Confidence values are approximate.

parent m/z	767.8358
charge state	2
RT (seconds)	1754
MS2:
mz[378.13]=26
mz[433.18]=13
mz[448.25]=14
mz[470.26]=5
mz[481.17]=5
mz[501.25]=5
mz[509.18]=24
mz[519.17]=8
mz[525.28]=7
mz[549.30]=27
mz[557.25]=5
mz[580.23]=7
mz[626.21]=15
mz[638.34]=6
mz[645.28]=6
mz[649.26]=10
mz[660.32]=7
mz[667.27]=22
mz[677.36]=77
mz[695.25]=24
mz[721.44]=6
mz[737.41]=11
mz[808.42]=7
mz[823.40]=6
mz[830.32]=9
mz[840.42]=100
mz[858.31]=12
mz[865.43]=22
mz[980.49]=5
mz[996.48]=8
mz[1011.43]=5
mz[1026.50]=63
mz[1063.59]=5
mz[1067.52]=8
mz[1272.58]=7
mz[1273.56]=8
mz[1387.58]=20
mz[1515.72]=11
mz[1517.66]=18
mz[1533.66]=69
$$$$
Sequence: FN[+0.9840]DMWYQTSVSR
Confidence: almost certain
Mods: deamidation on N2 | Chemical formula: C68H95N17O22S | Monoisotopic mass: 1533.6558 Da | Precursor mass error: +0.8 ppm | Matched intensity: 54% | Bonds covered: 8 of 11 | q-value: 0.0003 | Order not fixed by the main ion series: S9-R12
Labelled peaks:
mz,ion
840.42,y7
677.36,y6
1026.50,y8
549.30,y5
378.13,b3
695.25,b5
1387.58,y11
448.25,y4
858.31,b6
830.32,a6
1272.58,y10
823.40,y7-NH3

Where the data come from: organism=Phytophthora nicotianae. Sample conditions: material: zoospore cell body membrane fraction; time: zoospore stage; medium: V8 liquid medium, then 2% water agar for 7 days, zoospores released in water; extract: membrane-enriched (Mem-PER), SDS-PAGE gel band in-gel tryptic digest. Protein digestion was performed with trypsin. The peptides were measured on timsTOF Pro.